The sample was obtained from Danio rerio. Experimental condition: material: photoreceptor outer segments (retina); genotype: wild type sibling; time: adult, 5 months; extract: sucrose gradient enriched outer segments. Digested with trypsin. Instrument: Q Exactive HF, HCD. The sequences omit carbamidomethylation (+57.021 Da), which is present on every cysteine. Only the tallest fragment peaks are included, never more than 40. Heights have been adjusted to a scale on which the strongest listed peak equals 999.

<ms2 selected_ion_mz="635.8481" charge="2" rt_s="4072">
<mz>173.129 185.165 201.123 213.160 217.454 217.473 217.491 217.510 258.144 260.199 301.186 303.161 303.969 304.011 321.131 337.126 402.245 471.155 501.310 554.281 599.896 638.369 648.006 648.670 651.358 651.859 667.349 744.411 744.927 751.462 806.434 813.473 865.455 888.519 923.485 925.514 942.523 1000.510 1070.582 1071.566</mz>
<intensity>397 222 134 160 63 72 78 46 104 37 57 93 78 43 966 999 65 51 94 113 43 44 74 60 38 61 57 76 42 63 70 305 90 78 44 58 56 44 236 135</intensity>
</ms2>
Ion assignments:
260.199: y2
813.473: y7
942.523: y8
1070.582: y10
201.123: b2
258.144: b3
173.129: a2
554.281: PLEVD internal
Likeliest peptide: SLGAEPLEVDIK [high]
Elemental formula: C56H95N13O20; Explained intensity: 25%; Cleavages seen: 5 of 11; From protein: NAD(P) transhydrogenase, mitochondrial isoform X1 (nnt, A0AC58I8H8); Protein positions: 264-275; Protein's organism: Danio rerio; Observed mass: 1269.682 Da